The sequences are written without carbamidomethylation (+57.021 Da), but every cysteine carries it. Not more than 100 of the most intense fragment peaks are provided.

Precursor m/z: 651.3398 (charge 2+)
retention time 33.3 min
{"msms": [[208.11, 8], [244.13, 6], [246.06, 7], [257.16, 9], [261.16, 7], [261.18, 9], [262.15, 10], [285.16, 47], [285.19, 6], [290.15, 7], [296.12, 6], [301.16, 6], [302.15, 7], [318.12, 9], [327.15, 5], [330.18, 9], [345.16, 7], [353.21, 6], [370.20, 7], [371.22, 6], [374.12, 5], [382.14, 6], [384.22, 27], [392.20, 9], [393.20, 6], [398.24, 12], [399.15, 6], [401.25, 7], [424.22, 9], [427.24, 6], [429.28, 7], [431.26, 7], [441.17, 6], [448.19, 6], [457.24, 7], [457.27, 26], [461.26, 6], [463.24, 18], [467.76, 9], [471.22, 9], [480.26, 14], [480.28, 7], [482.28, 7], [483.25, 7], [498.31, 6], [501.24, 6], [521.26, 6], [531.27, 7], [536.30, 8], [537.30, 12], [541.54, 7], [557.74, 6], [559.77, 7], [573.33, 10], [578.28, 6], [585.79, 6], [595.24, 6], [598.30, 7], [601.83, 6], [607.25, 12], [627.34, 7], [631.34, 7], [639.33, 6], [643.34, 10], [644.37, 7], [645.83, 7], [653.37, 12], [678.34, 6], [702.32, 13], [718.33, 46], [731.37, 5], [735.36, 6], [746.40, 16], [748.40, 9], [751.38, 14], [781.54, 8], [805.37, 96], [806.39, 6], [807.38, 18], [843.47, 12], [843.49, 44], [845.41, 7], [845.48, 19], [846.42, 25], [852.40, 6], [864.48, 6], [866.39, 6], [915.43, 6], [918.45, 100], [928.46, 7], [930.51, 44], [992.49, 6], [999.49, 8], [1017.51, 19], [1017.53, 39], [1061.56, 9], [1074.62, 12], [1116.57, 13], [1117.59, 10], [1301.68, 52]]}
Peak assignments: [(257.16, "a3"), (285.16, "b3"), (384.22, "b4"), (480.28, "b5-NH3"), (718.33, "y6"), (805.37, "y7"), (918.45, "y8"), (1017.53, "y9"), (1301.68, "precursor")]
Best match: ANVVISIEDEGR (prob. 0.90)
Calculated monoisotopic mass: 1300.6623 Da
Mass error: +2.1 ppm
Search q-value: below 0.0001
Order not shown by the fragments: A1-V3, I7-R12
Probably co-isolated: IAGQSPLAVAMNK/2 at m/z 650.36, with y2 261.16, y3 392.20, b5 457.24, y4 463.24, y9 930.51

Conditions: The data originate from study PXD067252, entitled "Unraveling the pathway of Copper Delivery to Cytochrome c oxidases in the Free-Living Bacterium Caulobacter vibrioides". Sample organism: Caulobacter vibrioides NA1000. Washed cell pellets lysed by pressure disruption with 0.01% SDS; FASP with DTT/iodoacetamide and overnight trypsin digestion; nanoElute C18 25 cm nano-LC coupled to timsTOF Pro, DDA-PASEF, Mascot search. Proteins were proteolysed with trypsin. MS instrument: timsTOF Pro.